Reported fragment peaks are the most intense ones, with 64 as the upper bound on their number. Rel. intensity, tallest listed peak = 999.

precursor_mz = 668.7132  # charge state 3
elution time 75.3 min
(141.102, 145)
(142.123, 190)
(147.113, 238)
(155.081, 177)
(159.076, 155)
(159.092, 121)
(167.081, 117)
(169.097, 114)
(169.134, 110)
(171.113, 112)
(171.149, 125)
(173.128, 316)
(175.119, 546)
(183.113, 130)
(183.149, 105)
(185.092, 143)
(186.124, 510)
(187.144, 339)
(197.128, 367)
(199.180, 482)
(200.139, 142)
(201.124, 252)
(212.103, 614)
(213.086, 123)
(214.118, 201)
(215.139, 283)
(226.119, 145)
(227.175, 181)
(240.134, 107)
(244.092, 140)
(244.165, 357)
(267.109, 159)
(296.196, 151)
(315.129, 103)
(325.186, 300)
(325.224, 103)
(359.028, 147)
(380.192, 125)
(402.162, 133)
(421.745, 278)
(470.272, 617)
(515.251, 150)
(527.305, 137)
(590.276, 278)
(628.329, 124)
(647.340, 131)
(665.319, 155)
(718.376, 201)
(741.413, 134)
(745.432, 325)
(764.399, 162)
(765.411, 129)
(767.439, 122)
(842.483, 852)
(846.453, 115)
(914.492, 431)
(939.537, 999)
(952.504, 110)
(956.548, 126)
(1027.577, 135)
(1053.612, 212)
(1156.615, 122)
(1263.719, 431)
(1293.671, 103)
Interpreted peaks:
- 175.12: y1+ +R
- 745.43: y8+
- 842.48: y9+ +P
- 421.75: y9++
- 939.54: y10+ +P
- 470.27: y10++
- 1263.72: y13+ +PNL
- 227.18: b2+ +IL
- 628.33: b6+
- 741.41: b7+ +I
- 952.50: b9+ +PN
- 296.20: b3-H2O+
- 199.18: a2+
- 212.10: internal-PGG
- 315.13: internal-AEN
- 325.19: internal-NIP
- 402.16: internal-SAEN
Sequence: ILSAENIPNLPPGGGLASKR
Confidence: 90%
Other candidates: n/a
Theoretical neutral mass: 2003.1164 Da
Intensity explained: 43%
Measured neutral mass: 2003.118 Da

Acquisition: Sample source (organism): Equus caballus. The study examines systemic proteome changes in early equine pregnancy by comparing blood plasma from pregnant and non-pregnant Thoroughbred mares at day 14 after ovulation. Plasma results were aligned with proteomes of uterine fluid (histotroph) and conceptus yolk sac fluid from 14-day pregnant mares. The protein sample was treated with trypsin for digestion. Fragmentation technique: HCD.